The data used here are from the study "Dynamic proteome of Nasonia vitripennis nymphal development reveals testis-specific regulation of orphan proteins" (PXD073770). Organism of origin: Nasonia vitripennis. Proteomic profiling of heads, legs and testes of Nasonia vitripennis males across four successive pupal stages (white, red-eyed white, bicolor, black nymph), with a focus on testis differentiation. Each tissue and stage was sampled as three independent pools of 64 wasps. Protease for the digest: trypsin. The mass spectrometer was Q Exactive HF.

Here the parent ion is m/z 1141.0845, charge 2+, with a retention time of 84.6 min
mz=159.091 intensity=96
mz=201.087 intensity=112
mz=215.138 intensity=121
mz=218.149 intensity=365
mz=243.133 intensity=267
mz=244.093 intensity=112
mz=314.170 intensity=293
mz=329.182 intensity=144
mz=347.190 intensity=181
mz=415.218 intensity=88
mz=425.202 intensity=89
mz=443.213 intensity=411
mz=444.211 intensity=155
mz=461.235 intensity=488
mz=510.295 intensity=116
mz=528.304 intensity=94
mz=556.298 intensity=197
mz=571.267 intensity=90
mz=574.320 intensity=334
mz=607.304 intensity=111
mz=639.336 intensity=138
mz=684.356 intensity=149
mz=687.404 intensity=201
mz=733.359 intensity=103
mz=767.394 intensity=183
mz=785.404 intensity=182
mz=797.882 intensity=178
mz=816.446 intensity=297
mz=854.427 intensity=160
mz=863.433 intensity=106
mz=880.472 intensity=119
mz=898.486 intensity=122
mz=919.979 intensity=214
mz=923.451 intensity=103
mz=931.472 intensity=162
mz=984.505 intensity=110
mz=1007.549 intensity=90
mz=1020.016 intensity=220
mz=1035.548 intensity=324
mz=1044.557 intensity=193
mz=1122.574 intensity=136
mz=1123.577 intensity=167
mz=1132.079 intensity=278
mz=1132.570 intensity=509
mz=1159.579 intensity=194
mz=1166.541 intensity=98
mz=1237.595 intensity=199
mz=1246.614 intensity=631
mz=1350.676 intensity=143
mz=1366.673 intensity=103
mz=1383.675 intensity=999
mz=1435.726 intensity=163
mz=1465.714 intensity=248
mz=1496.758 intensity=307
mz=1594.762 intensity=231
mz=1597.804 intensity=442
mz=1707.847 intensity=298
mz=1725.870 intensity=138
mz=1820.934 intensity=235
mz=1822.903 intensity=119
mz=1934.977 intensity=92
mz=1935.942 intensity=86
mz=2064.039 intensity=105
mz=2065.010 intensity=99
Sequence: LEAELQTLHSDLDELLNEAK (prob. 99%)
Formula: C98H161N25O37 | Explained intensity: 89% | Cleavages seen: 17 of 19 | Order not shown by the fragments: L1-E2, A19-K20
Annotation:
201.087: int EA
215.138: a2
218.149: y2
243.133: b2
244.093: int NE
314.170: b3
329.182: y3-H2O
347.190: y3
415.218: a4
425.202: b4-H2O
443.213: b4
444.211: y4-NH3
461.235: y4
528.304: a5
556.298: b5
574.320: y5
684.356: b6
687.404: y6
733.359: b13^2
767.394: b7-H2O
785.404: b7
797.882: b14^2
816.446: y7
854.427: b15^2
863.433: y15^2
880.472: b8-H2O
898.486: b8
919.979: y16^2
931.472: y8
984.505: y17^2
1007.549: a9
1020.016: y18^2
1035.548: b9
1044.557: y9
1122.574: b10
1123.577: b10 M+1
1132.079: parent-H2O^2
1132.570: parent-NH3^2
1159.579: y10
1237.595: b11
1246.614: y11
1350.676: b12
1383.675: y12
1465.714: b13
1496.758: y13
1594.762: b14
1597.804: y14
1707.847: b15
1725.870: y15
1820.934: b16
1934.977: b17